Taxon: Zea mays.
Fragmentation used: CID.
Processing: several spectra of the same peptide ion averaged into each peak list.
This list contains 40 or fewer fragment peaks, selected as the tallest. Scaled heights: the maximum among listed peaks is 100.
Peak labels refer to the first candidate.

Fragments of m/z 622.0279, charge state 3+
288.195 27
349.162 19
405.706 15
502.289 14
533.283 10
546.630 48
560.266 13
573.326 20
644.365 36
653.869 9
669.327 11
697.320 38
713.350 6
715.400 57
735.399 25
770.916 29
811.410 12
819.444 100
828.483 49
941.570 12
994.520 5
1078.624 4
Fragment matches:
288.20	y2+ +IR
502.29	y4+ +VD
573.33	y5+ +A
644.37	y6+ +A
715.40	y7+ +A
828.48	y8+ +I
941.57	y9+ +I
1078.62	y10+ +H
653.87	y12++ +LD
735.40	y13++ +Y
770.92	y14++ +A
819.44	y15++ +P
546.63	y15+++
560.27	internal PAYLD
697.32	internal PAYLDH
Call: LLPAYLDHIIAAAVDIR
P(correct): 0.99
Mods: none
Elemental formula: C87H142N22O23
Cleavages seen: 12 of 16